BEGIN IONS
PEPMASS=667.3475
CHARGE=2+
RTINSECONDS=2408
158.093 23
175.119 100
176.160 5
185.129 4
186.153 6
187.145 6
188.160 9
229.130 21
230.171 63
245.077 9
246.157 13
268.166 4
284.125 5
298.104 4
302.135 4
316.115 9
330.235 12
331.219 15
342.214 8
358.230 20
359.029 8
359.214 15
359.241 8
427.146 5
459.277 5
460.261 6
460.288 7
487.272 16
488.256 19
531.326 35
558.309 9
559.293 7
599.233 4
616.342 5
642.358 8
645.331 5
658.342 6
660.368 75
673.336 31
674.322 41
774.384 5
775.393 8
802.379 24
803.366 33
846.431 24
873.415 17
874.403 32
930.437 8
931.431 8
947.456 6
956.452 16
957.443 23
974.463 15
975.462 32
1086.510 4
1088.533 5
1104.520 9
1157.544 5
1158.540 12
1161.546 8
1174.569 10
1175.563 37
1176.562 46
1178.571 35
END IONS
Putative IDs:
* (+229.16)-Q(+0.98)EADEATLAR - 65%
* (+229.16)-QEADEATLAR at M+1 - 35%
The 1 Da shift has two readings: isotope or deamidation.
Organism: Mus musculus
Neutral mass: 1332.680 Da
Peaks accounted for (best match): y1 at 175.12 | y6 at 660.37 | intact tag at 230.17 | b4 at 674.32 | y5 at 531.33 | b5 at 803.37 | b6 at 874.40 | y8 at 846.43 | y1-NH3 at 158.09 | b7-H2O at 957.44 | y2-NH3 at 229.13 | b2 at 488.26 | b1 at 359.21 | a1 at 331.22 | y2 at 246.16 | EAD internal at 316.12 | DE internal at 245.08 | y3 at 359.24 | y3-NH3 at 342.21 | y6-H2O at 642.36 | y7 at 775.39 | b3 at 559.29 | y4 at 460.29 | precursor-H2O++ at 658.34 | a2 at 460.26 | EAT-H2O internal at 284.13 | b8 at 1088.53 | EAT internal at 302.14 | EAD-H2O internal at 298.10 | LA internal at 185.13

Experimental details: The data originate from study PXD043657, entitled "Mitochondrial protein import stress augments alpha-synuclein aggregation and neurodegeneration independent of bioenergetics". The biological material was derived from Mus musculus. Recorded for this sample: material: spinal cord, Triton X-100 insoluble fraction; extract: 0.5% Triton X-100 insoluble fraction. Proteolysis was carried out with trypsin. The measurements were made on Orbitrap Fusion Lumos.